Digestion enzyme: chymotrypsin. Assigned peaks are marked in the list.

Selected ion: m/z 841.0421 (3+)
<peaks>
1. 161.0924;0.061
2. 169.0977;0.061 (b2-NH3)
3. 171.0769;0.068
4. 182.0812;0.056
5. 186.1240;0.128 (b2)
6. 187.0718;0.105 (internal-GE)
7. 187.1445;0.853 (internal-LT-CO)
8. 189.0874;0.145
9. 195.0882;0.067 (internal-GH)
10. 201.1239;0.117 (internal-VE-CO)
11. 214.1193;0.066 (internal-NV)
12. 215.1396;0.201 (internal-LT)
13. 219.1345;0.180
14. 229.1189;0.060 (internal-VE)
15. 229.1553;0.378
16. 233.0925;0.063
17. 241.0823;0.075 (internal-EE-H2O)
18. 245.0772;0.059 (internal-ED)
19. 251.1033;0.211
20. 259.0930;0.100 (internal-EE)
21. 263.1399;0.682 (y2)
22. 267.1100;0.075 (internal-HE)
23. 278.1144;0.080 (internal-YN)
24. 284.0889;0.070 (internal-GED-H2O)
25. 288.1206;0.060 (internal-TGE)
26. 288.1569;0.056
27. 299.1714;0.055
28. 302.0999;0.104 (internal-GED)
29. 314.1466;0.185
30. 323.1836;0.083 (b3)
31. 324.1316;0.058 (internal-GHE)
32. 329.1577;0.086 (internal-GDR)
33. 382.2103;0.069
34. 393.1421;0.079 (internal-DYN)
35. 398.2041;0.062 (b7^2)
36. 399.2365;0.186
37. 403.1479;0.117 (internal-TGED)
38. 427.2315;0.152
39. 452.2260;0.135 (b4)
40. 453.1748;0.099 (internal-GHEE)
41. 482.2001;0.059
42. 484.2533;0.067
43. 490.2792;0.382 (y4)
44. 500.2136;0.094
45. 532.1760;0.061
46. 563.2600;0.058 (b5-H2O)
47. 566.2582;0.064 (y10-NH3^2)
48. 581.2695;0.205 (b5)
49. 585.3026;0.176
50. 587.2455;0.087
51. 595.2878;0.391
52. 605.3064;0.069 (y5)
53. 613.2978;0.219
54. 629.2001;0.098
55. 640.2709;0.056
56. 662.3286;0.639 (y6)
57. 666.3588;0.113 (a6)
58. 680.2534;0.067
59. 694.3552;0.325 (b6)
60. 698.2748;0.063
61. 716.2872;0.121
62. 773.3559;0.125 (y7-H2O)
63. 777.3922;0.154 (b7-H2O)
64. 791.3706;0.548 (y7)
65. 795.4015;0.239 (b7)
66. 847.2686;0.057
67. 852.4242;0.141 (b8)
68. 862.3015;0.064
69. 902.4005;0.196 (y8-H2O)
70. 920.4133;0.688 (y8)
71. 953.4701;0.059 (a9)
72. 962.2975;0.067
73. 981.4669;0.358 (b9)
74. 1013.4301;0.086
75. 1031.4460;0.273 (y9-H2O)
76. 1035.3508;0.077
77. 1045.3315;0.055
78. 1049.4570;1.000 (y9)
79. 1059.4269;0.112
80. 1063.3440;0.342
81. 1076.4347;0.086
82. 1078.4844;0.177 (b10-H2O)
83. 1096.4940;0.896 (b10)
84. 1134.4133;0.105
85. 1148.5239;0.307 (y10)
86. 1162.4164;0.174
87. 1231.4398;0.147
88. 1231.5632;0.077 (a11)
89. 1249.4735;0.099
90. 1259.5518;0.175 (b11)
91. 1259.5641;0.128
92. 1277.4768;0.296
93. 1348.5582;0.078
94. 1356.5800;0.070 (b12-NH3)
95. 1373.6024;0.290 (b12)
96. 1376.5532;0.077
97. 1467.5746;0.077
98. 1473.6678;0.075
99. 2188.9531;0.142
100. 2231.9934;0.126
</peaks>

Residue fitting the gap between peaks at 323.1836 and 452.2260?
The gap comes to 129.0424. The residue that fits is glutamate (E), residue mass 129.0426.

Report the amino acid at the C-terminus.
Phenylalanine (F).

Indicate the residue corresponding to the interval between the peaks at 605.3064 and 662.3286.
Between the peaks lies a gap of 57.0222, matching glycine (G), for which the residue mass is 57.0215.

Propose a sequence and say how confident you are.
* KGHEELTGEDYNVEEEGDRAPF, 0.99

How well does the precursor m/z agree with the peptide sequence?
Theoretical m/z = 841.0420, thus error = +0.2 ppm.

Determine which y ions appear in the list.
y2, y4, y5, y6, y7, y8, y9 and y10.

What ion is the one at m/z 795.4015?
Peak at m/z 795.4015, assigned b7: the first 7 residues (KGHEELT), charge 1+.

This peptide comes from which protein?
Large ribosomal subunit protein uL18 (rpl-5, P49405), residues 120 to 141.